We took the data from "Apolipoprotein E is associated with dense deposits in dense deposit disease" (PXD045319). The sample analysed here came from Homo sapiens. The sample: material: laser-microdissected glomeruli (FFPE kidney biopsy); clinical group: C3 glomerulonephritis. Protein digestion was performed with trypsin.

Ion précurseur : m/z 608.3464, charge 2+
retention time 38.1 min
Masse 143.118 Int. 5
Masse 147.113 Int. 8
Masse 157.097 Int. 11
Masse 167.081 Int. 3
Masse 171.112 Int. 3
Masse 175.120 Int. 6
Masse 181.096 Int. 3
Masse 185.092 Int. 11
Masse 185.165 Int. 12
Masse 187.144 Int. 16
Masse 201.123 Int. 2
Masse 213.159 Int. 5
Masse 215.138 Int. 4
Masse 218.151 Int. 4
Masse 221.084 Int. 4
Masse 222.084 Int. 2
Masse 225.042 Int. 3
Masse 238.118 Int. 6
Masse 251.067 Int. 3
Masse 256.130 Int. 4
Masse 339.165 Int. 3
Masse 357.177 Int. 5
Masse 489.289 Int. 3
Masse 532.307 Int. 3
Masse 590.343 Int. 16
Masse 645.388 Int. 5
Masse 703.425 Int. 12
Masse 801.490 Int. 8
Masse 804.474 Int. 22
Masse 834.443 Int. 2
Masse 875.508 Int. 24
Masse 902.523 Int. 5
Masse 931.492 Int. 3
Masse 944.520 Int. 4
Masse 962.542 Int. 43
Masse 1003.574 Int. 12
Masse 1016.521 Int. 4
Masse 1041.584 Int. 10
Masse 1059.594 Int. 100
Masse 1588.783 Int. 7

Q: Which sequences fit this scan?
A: GVPSATITWRK, firm

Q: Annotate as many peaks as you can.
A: 147.113 y_1; 157.097 b_2; 167.081 int(PS-H2O); 185.092 int(PS); 187.144 int(TI-CO); 215.138 int(TI); 238.118 int(PSA-H2O); 256.130 int(PSA); 357.177 int(PSAT); 489.289 y_3; 590.343 y_4; 703.425 y_5; 804.474 y_6; 875.508 y_7; 944.520 y_8-H2O; 962.542 y_8; 1041.584 y_9-H2O; 1059.594 y_9

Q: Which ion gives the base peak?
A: m/z 1059.594 is due to y_9, that is, the last 9 residues (PSATITWRK), charge 1+.

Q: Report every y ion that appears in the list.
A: y1, y3, y4, y5, y6, y7, y8 and y9.

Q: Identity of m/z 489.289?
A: m/z: 489.289 | Ion: y_3 | Description: the last 3 residues (WRK), charge 1+